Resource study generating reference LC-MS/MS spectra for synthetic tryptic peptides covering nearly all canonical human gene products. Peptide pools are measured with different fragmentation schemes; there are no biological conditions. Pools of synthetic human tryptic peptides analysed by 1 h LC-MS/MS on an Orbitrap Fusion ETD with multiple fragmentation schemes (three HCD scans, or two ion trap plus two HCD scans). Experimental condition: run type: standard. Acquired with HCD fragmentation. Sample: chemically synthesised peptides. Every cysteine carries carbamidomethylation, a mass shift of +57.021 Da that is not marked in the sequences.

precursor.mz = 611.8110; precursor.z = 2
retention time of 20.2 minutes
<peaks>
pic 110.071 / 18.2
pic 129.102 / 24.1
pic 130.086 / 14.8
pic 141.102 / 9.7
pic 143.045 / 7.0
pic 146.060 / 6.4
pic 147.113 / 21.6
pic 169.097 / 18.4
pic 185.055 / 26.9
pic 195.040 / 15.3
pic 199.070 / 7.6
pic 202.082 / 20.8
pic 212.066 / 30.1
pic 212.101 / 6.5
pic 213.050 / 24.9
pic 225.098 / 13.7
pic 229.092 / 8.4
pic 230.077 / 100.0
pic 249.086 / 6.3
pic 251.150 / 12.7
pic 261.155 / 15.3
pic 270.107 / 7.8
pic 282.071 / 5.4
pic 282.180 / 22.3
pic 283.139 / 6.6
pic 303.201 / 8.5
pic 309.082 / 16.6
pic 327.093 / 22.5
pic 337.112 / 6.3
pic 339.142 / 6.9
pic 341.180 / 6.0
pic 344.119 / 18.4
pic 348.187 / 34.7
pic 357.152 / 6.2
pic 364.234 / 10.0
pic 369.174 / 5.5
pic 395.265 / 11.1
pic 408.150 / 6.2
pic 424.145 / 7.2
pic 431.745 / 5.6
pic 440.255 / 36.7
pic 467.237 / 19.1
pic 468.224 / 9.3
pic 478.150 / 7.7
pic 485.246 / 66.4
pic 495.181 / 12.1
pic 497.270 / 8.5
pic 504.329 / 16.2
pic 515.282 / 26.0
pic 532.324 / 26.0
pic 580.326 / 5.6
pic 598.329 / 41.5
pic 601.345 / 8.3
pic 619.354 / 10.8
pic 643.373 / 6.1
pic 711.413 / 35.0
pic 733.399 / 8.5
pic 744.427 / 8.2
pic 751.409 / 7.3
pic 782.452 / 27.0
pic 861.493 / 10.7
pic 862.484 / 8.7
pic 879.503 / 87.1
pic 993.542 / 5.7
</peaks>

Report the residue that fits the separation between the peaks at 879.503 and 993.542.
The spacing comes out at 114.039. That corresponds to asparagine (N), residue mass 114.043.

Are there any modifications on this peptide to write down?
No, nothing to report.

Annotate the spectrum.
* 147.113 = y(1) +K
* 261.155 = y(2) +N
* 348.187 = y(3) +S
* 485.246 = y(4) +H
* 598.329 = y(5) +L
* 711.413 = y(6) +L
* 782.452 = y(7) +A
* 879.503 = y(8) +P
* 440.255 = y(8)++
* 993.542 = y(9) +N
* 230.077 = b(2) +DN
* 344.119 = b(3) +N
* 129.102 = y(1)-H2O
* 130.086 = y(1)-NH3
* 467.237 = y(4)-H2O
* 468.224 = y(4)-NH3
* 861.493 = y(8)-H2O
* 862.484 = y(8)-NH3
* 431.745 = y(8)-NH3++
* 212.066 = b(2)-H2O
* 213.050 = b(2)-NH3
* 327.093 = b(3)-NH3
* 424.145 = b(4)-NH3
* 495.181 = b(5)-NH3
* 202.082 = a(2)
* 141.102 = int. PA-CO
* 169.097 = int. PA
* 212.101 = int. NP
* 225.098 = int. HS
* 229.092 = int. NN
* 251.150 = int. LH
* 282.180 = int. PAL
* 283.139 = int. NPA
* 339.142 = int. HSN
* 364.234 = int. LLH
* 395.265 = int. PALL
* 532.324 = int. PALLH
* 619.354 = int. PALLHS
* 110.071 = H immonium

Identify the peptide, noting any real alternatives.
DNNPALLHSNK 0.99

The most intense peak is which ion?
You are looking at b(2) at m/z 230.077, which corresponds to the first 2 residues (DN), charge 1+.

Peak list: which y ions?
y1, y2, y3, y4, y5, y6, y7, y8 and y9.

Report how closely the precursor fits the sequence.
That is an error of -2.2 ppm, since the calculated m/z is 611.8124.